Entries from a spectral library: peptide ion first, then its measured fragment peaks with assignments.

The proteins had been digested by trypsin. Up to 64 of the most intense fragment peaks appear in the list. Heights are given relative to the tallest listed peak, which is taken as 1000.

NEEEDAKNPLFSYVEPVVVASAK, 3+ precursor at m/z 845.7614
102.056, 111 (immonium E) / 110.071, 83 / 120.081, 356 (immonium F) / 129.100, 371 / 133.071, 97 / 136.076, 399 (immonium Y) / 147.107, 139 / 174.158, 173 / 201.116, 102 / 216.097, 156 (a2) /
223.108, 72 / 235.127, 87 / 244.105, 364 / 263.139, 73 (int. YV) / 296.197, 78 (int. PVV) / 365.282, 118 / 373.134, 112 (b3) / 376.221, 138 (y4) / 395.233, 116 / 475.289, 150 (y5) /
505.349, 144 / 553.314, 139 / 574.357, 158 (y6) / 589.365, 100 / 595.343, 177 / 631.415, 95 / 661.333, 85 / 679.331, 143 / 689.344, 136 / 697.352, 80 /
699.324, 145 / 707.345, 236 / 717.331, 131 / 725.353, 205 / 729.339, 78 / 735.334, 217 / 745.343, 114 / 753.348, 303 / 763.332, 119 / 770.480, 1000 (y8) /
774.417, 169 / 781.340, 270 / 791.346, 116 / 799.359, 220 / 816.346, 106 (b7) / 827.372, 162 / 881.515, 124 (y9-H2O) / 899.523, 578 (y9) / 930.381, 442 (b8) / 990.624, 91 /
998.597, 488 (y10) / 1010.429, 105 / 1027.441, 110 (b9) / 1044.511, 68 / 1112.521, 173 (a10) / 1140.520, 148 (b10) / 1140.526, 69 / 1161.658, 197 (y11) / 1248.683, 369 (y12) / 1287.619, 88 /
1374.641, 76 (b12) / 1395.749, 232 (y13) / 1623.915, 458 / 1671.856, 106
ID confidence: high

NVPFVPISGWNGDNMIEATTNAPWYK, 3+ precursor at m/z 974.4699
120.081, 185 (immonium F) / 130.077, 126 / 136.075, 109 (immonium Y) / 147.111, 203 (y1) / 159.089, 161 / 186.122, 565 (a2) / 214.122, 202 (b2) / 217.130, 257 / 245.129, 667 (int. PF) / 272.177, 129 /
284.139, 106 (int. PW) / 310.176, 183 (y2) / 316.195, 146 / 344.198, 629 (int. VPF) / 447.203, 95 (int. PWY) / 458.239, 207 (b4) / 496.250, 85 (y3) / 541.298, 116 / 547.411, 135 / 554.336, 131 (int. PFVPI) /
557.310, 295 (b5) / 572.317, 126 / 593.309, 1000 (y4) / 614.353, 124 / 628.273, 190 / 655.317, 87 (int. PISGWN) / 664.346, 259 (y5) / 731.323, 101 / 741.362, 198 / 759.315, 119 /
778.387, 225 (y6) / 787.314, 309 / 805.328, 527 / 823.348, 98 / 827.373, 164 (y14^2) / 855.428, 107 / 879.437, 338 (y7) / 883.420, 85 / 886.480, 108 / 941.409, 230 /
956.465, 165 / 968.528, 160 / 980.481, 435 (y8) / 985.541, 115 / 1044.470, 87 / 1051.519, 487 (y9) / 1072.449, 298 / 1133.536, 110 / 1162.555, 178 (y10-H2O) / 1170.544, 97 /
1174.547, 87 (y21-NH3^2) / 1180.566, 851 (y10) / 1185.571, 130 / 1191.565, 88 / 1284.599, 184 / 1293.655, 293 (y11) / 1304.623, 102 / 1314.591, 104 / 1394.750, 178 / 1415.635, 146 /
1415.641, 191 / 1929.942, 127 / 2096.050, 185 / 2365.118, 178 (y21)
ID confidence: high

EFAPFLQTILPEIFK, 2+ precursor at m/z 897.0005
116.070, 48 / 120.081, 212 (immonium F) / 129.101, 84 / 130.087, 43 (y1-NH3) / 136.075, 33 / 141.102, 40 / 147.113, 109 (y1) / 169.100, 65 / 215.139, 30 (int. TI) / 217.134, 472 (int. PF-CO) /
227.109, 143 / 231.114, 98 / 233.166, 36 / 242.149, 48 (int. LQ) / 245.129, 501 (int. PF) / 249.124, 337 (a2) / 259.108, 105 (b2-H2O) / 262.155, 29 / 277.119, 245 (b2) / 294.182, 217 (y2) /
302.148, 35 / 316.167, 85 (int. FAP) / 325.187, 49 / 330.166, 72 / 340.187, 181 (int. LPE) / 343.192, 70 / 348.150, 61 / 358.213, 223 (int. PFL) / 375.235, 53 / 407.266, 119 (y3) /
427.203, 61 / 429.257, 33 / 438.266, 46 / 441.250, 30 / 453.271, 40 (int. ILPE) / 459.255, 61 / 486.270, 220 (int. PFLQ) / 536.314, 60 (y4) / 546.270, 47 / 554.326, 36 /
569.303, 110 / 574.266, 66 (b5-H2O) / 587.321, 96 (int. PFLQT) / 600.343, 30 / 615.349, 35 (y5-H2O) / 633.361, 1000 (y5) / 667.408, 31 / 682.390, 123 / 700.404, 106 (int. PFLQTI) / 705.366, 48 (b6) /
746.445, 446 (y6) / 759.446, 43 / 795.470, 92 / 813.489, 100 / 859.531, 246 (y7) / 942.554, 33 / 960.577, 581 (y8) / 1039.586, 52 / 1071.614, 281 (y9-NH3) / 1088.636, 462 (y9) /
1201.723, 399 (y10) / 1348.791, 143 (y11) / 1428.827, 105 (y12-NH3) / 1446.844, 478
ID confidence: high

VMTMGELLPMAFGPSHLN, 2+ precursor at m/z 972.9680
110.071, 153 (immonium H) / 120.081, 377 (immonium F) / 129.097, 144 / 136.075, 109 / 147.112, 67 / 157.115, 43 / 159.084, 97 / 183.132, 42 / 185.157, 83 / 187.119, 99 /
201.121, 67 / 203.121, 76 (a2) / 205.100, 39 / 213.142, 81 / 216.092, 40 / 231.117, 88 (b2) / 234.143, 38 / 249.147, 38 / 300.152, 70 / 314.153, 75 (b3-H2O) /
318.110, 42 (int. MGE) / 332.163, 91 (b3) / 352.201, 40 / 383.203, 59 (y3) / 390.197, 44 / 431.198, 40 (int. MGEL) / 492.252, 61 / 514.233, 58 / 544.278, 40 / 551.259, 60 /
567.287, 148 (y5) / 602.361, 88 / 624.310, 208 (y6) / 649.272, 55 (b6) / 663.299, 82 / 733.379, 56 / 744.353, 90 (b7-H2O) / 762.352, 93 (b7) / 768.362, 56 / 771.378, 172 (y7) /
779.368, 109 / 791.382, 42 / 797.374, 77 / 807.380, 50 (y15^2) / 825.382, 143 (y8-NH3) / 842.418, 152 (y8) / 862.412, 53 / 872.408, 42 / 878.433, 149 / 907.452, 48 /
909.488, 86 / 919.452, 50 / 938.460, 193 / 954.455, 64 / 993.466, 79 / 1053.483, 145 (y10-NH3) / 1070.510, 1000 (y10) / 1109.551, 66 / 1183.598, 205 (y11) / 1229.595, 57 /
1241.582, 101 / 1296.672, 97 (y12) / 1463.780, 51 / 1482.754, 88 (y14)
ID confidence: high